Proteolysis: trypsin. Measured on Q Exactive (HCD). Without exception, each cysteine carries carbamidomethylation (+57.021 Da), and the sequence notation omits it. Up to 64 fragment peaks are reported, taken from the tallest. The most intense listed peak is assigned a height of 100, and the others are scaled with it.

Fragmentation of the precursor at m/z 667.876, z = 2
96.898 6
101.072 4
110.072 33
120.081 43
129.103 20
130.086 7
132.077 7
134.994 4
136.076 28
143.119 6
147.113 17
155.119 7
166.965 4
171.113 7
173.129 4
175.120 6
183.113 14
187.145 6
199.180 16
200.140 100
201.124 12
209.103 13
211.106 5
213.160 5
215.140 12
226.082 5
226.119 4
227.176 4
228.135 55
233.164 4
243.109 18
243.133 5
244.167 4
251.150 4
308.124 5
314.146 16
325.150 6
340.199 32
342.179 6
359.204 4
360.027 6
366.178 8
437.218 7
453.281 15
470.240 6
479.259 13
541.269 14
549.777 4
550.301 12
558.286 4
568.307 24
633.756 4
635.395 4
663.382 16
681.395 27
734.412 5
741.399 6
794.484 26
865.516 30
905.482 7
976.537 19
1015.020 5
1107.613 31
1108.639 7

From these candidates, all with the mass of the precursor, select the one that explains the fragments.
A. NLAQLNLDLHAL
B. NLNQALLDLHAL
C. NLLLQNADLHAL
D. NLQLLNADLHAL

The answer is B, NLNQALLDLHAL. Match counts for b and y ions: 6 for A, 11 for B, 5 for C and 5 for D.

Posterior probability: 0.99
Explained peaks: 340.199 y_3; 453.281 y_4; 568.307 y_5; 681.395 y_6; 794.484 y_7; 865.516 y_8; 1107.613 y_10; 228.135 b_2; 342.179 b_3; 470.240 b_4; 541.269 b_5; 550.301 y_5-H2O; 663.382 y_6-H2O; 976.537 y_9-NH3; 211.106 b_2-NH3; 325.150 b_3-NH3; 558.286 b_10-NH3++; 200.140 a_2; 199.180 int(LL-CO); 209.103 int(HA); 227.176 int(LL); 243.109 int(NQ); 251.150 int(LH); 314.146 int(NQA); 366.178 int(DLH); 437.218 int(DLHA); 479.259 int(LDLH); 101.072 imm(Q); 110.072 imm(H)